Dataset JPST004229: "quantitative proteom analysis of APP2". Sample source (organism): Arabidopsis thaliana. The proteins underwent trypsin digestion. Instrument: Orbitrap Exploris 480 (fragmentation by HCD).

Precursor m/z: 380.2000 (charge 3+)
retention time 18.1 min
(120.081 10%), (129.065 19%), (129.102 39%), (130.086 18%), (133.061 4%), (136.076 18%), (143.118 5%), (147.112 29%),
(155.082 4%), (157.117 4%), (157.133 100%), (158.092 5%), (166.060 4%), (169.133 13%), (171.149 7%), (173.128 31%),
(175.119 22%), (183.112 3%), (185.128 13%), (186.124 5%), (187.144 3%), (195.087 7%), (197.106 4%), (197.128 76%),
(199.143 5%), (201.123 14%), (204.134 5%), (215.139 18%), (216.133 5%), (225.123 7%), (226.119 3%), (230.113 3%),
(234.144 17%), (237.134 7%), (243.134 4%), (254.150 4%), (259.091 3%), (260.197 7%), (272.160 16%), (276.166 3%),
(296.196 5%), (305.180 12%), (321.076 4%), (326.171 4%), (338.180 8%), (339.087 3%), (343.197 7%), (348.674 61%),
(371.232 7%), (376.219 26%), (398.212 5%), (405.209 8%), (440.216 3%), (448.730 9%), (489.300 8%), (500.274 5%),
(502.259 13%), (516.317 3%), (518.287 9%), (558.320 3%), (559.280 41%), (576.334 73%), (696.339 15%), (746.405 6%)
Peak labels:
mz,ion
158.092,y1-NH3
175.119,y1
215.139,a2
225.123,b2-H2O
243.134,b2
326.171,b3-H2O
338.180,internal TVH
348.674,y6 2+
398.212,y7 2+
405.209,y3
440.216,y8-NH3 2+
448.730,y8 2+
502.259,y4
559.280,y5
696.339,y6
Best hit: EITVHGPTER
Match confidence: 99%
Chemical formula: C48H79N15O17 | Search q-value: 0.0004 | Observed mass: 1137.578 Da | Order not shown by the fragments: E1-I2, T8-E9
Looks chimeric with: AISIAASK/2 at m/z 380.73, with y1 147.112, b2 185.128, y2 234.144, b3 272.160, y3 305.180, y4 376.219, y5 489.300, y6 576.334